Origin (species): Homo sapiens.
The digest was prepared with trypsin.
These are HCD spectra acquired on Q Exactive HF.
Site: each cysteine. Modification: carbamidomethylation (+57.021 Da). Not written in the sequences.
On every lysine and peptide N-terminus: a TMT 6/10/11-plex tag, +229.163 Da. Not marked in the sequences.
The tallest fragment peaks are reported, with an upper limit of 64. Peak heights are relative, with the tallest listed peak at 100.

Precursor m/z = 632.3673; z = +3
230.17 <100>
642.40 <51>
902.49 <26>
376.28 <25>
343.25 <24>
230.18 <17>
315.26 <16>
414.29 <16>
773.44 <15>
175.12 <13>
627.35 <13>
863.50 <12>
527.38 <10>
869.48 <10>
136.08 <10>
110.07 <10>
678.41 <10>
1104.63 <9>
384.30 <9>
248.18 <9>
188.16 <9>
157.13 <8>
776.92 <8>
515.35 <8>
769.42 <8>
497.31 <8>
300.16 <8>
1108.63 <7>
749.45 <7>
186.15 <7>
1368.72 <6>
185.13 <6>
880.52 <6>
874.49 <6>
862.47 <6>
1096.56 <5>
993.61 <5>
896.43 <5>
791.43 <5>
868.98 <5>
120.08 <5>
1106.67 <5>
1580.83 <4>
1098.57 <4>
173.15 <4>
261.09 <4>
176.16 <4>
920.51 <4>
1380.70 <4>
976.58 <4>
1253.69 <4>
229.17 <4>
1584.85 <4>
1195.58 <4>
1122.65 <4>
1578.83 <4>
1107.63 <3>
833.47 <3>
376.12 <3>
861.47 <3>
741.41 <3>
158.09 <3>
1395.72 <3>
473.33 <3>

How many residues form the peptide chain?
Peptide length = 12 residues.

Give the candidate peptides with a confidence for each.
LALDMEINAYRK 0.99

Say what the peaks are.
376.28 y1 +K, 880.52 y5, 993.61 y6 +I, 497.31 y6 2+, 1122.65 y7 +E, 1253.69 y8 +M, 627.35 y8 2+, 1368.72 y9 +D, 741.41 y10 2+ +L, 776.92 y11 2+ +A, 343.25 b1 +L, 414.29 b2 +A, 527.38 b3 +L, 642.40 b4 +D, 773.44 b5 +M, 902.49 b6 +E, 515.35 y2-NH3, 678.41 y3-NH3, 749.45 y4-NH3, 863.50 y5-NH3, 976.58 y6-NH3, 1104.63 y7-H2O, 315.26 a1, 874.49 a6, 157.13 int AL-CO, 185.13 int AL, 261.09 int ME, 300.16 int ALD, 376.12 int DME, 136.08 imm Y, 230.17 whole tag

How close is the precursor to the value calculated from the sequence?
The mass error is +2.6 ppm, as the calculated m/z is 632.3657.

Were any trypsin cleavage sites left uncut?
missed=1; after R11.